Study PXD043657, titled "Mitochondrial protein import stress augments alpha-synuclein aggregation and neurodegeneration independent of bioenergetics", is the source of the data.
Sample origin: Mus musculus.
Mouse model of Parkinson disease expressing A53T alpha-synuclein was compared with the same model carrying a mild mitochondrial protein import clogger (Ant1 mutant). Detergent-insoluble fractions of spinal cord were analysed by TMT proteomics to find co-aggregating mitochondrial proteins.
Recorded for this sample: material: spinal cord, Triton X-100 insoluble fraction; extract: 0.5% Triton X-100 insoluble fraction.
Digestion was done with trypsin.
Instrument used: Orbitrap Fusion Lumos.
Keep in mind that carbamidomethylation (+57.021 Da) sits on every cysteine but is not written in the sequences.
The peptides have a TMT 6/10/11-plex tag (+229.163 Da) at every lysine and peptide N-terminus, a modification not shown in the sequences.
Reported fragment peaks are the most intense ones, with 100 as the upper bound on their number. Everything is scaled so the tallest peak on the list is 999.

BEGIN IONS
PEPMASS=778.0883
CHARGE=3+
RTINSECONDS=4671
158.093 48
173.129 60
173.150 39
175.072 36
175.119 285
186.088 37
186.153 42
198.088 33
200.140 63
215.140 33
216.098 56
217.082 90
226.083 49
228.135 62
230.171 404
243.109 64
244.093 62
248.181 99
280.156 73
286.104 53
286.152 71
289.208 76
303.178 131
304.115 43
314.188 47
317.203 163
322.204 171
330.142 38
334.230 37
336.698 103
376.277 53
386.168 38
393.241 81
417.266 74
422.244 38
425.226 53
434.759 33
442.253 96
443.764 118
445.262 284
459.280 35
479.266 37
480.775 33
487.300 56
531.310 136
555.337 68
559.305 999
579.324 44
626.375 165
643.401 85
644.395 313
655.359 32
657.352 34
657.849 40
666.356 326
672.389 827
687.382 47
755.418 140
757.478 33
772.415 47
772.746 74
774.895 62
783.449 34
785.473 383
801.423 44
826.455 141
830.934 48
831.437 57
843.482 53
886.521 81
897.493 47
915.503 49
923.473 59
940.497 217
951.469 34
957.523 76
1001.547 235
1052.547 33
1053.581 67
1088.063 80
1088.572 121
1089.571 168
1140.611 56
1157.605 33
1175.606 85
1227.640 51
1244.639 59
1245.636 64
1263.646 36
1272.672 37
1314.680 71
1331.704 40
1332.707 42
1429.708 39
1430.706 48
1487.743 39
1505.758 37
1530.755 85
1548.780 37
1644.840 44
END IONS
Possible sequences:
  SQNIITDSSSLNAEAIRQR [0.99]
Bonds covered: 15 of 18; Protein match: Spectrin beta chain, non-erythrocytic 1 (Sptbn1, Q62261); Protein positions: 1548-1566; Organism: Mus musculus; Measured neutral mass: 2331.243 Da; Order not fixed by the main ion series: S10-L11, A13-E14, A15-I16
What each peak is: y1-NH3 = 158.093; int(SS) = 175.072; y1 = 175.119; int(NA) = 186.088; int(NI-CO) = 200.140; int(IT) = 215.140; int(TD) = 217.082; int(NI) = 228.135; tag ion = 230.171; int(QN) = 243.109; int(TDS-H2O) = 286.104; y2-NH3 = 286.152; a1 = 289.208; y2 = 303.178; int(TDS) = 304.115; b1 = 317.203; y5 2+ = 322.204; int(NAEA) = 386.168; a2 = 417.266; y7 2+ = 422.244; y3-NH3 = 442.253; b2 = 445.262; y3 = 459.280; y8 2+ = 479.266; a3 = 531.310; y4-NH3 = 555.337; b3 = 559.305; y10 2+ = 579.324; y5-NH3 = 626.375; y5 = 643.401; a4 = 644.395; b4-NH3 = 655.359; y12-H2O 2+ = 657.352; y12-NH3 2+ = 657.849; y12 2+ = 666.356; b4 = 672.389; y6-NH3 = 755.418; a5 = 757.478; precursor-NH3 3+ = 772.415; precursor-NH3 3+ 13C = 772.746; b5 = 785.473; y7-NH3 = 826.455; y15 2+ = 830.934; y15 2+ 13C = 831.437; y7 = 843.482; b6 = 886.521; y8-NH3 = 940.497; y8 = 957.523; b7 = 1001.547; y9-NH3 = 1053.581; b8 = 1088.572; y10-NH3 = 1140.611; b9-H2O = 1157.605; b9 = 1175.606; y11-NH3 = 1227.640; b10-H2O = 1244.639; b10-H2O 13C = 1245.636; y12-NH3 = 1314.680; y12 = 1331.704; y12 13C = 1332.707; y13-NH3 = 1429.708; y13-NH3 13C = 1430.706; y14-NH3 = 1530.755